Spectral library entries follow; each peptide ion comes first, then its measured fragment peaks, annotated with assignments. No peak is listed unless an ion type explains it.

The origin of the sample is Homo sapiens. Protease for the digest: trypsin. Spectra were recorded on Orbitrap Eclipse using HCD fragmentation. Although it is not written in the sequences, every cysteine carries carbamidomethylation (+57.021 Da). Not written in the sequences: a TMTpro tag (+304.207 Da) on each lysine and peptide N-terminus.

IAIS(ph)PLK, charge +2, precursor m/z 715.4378
[914.596, 273] = y6-H3PO4
[881.575, 105] = b6-H3PO4
[843.559, 165] = y5-H3PO4
[768.491, 68] = b5-H3PO4
[730.476, 233] = y4-H3PO4
[671.439, 441] = b4-H3PO4
[666.447, 999] = p-H3PO4++
[661.455, 607] = y3
[643.445, 28] = y3-H2O
[602.418, 233] = b3
[574.423, 48] = a3
[564.402, 70] = y2
[489.334, 498] = b2
[461.340, 33] = a2
[451.319, 511] = y1
[418.297, 662] = b1
[390.302, 325] = a1
[305.213, 337] = intact tag
[211.143, 23] = internal-PL
[183.148, 25] = internal-PL-CO
How sure: 99%